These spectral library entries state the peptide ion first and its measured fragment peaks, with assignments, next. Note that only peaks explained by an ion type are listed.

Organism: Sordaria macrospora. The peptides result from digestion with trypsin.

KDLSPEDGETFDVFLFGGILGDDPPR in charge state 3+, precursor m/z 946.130
213.0871	6	internal-DP
226.1183	3	b2-H2O
227.1035	2	b2-NH3
262.1207	2	internal-FGG
342.1299	4	internal-PED
351.2139	2	y3-H2O
352.1960	3	y3-NH3
369.2241	100	y3
426.2352	3	b4-H2O
444.2430	8	b4
484.2509	4	y4
528.1888	3	internal-PEDGE
656.2965	27	y6
667.7910	2	b12++
769.3826	26	y7
785.3587	3	b7
939.4813	11	y9
971.4271	3	b9
996.5073	31	y10
1072.4835	3	b10
1139.5219	5	y21-H2O++
1143.5845	35	y11
1334.5602	18	b12
1433.6456	10	b13
1580.7131	4	b14
Conf.: 0.99

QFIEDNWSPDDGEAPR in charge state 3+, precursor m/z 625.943
159.0914	31	immonium W
175.1182	1	y1
185.0918	4	internal-SP
213.0867	5	internal-PD
215.1375	2	internal-IE-CO
243.1330	2	internal-IE
248.1382	2	a2
255.1454	4	y2-NH3
258.1226	2	b2-H2O
272.1710	5	y2
276.1332	3	b2
328.1154	3	internal-PDD
341.1068	2	internal-EDN-H2O
343.2085	9	y3
359.1201	1	internal-EDN
371.2059	2	b3-H2O
372.1930	3	b3-NH3
389.2157	3	b3
500.2519	1	b4-H2O
529.2712	26	y5
615.2777	3	b5-H2O
644.2981	25	y6
747.3257	5	b6
759.3242	23	y7
838.3634	2	y8-H2O
856.3774	100	y8
915.3940	1	b7-H2O
916.3776	5	b7-NH3
943.4111	13	y9
Conf.: 0.99

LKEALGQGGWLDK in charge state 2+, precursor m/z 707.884
129.1021	100	y1-H2O
130.0862	7	y1-NH3
147.1127	16	y1
159.0911	3	immonium W
171.1131	2	internal-LG
225.1597	4	b2-NH3
242.1858	27	b2
262.1397	15	y2
301.1271	3	internal-GGW
314.1708	3	internal-EAL
329.1807	4	internal-KEA
353.2187	4	b3-H2O
371.2285	17	b3
375.2231	9	y3
442.2659	15	b4
555.3486	10	b5
561.2997	5	y4
618.3208	5	y5
651.3427	13	y12++
675.3481	22	y6
740.4176	2	b7
786.3735	5	y7-NH3
803.4006	4	y7
854.4697	2	b9
860.4253	65	y8
973.5104	38	y9
1040.5475	7	b10
1044.5444	35	y10
1153.6162	5	b11
1155.5668	13	y11-H2O
1173.5887	68	y11
1268.6434	6	b12
Conf.: 0.90

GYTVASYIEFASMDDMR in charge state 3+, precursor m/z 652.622
173.1282	10	internal-TV-CO
175.1188	9	y1
191.1178	7	internal-FA-CO
193.0972	48	a2
201.1232	7	internal-TV
215.1383	3	internal-IE-CO
219.1125	6	internal-FA
221.0924	17	b2
223.1076	6	internal-SY-CO
243.1340	6	internal-IE
251.1033	6	internal-SY
304.1288	34	b3-H2O
306.1595	69	y2
322.1401	19	b3
390.2032	3	internal-IEF
403.1984	10	b4-H2O
421.1857	17	y3
474.2368	3	b5-H2O
536.2123	25	y4
561.2706	3	b6-H2O
667.2549	30	y5
724.3276	16	b7-H2O
736.2679	5	y6-H2O
754.2854	100	y6
807.3046	9	y7-H2O
825.3238	59	y7
837.4069	9	b8-H2O
954.3761	7	y8-H2O
966.4546	15	b9-H2O
972.3885	60	y8
1083.4292	11	y9-H2O
1101.4358	44	y9
1214.5154	16	y10
1377.5793	5	y11
1464.6071	3	y12
1535.6558	2	b14
Conf.: 0.99

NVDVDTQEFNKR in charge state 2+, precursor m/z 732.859
120.0807	13	immonium F
175.1193	13	y1
186.1235	95	a2
187.1077	8	internal-VD-CO
197.0909	4	b2-NH3
214.1186	55	b2
215.1019	8	internal-VD
217.0824	2	internal-DT
303.2122	5	y2
312.1203	9	b3-NH3
329.1451	45	b3
330.1299	2	internal-DVD
400.2217	2	a4
417.2550	6	y3
428.2132	3	b4
461.7412	3	y7++
519.2507	5	y8++
526.2164	2	b5-NH3
543.2408	2	b5
559.7799	2	y9-H2O++
564.3251	13	y4
568.7858	9	y9++
617.7882	2	y10-NH3++
626.3016	19	y10++
644.2879	2	b6
675.8323	8	y11++
693.3683	21	y5
724.3367	8	p-NH3++
804.3926	3	y6-NH3
821.4269	21	y6
922.4717	51	y7
1037.5007	89	y8
1136.5681	33	y9
1233.5869	3	y10-H2O
1251.5957	100	y10
Conf.: 0.99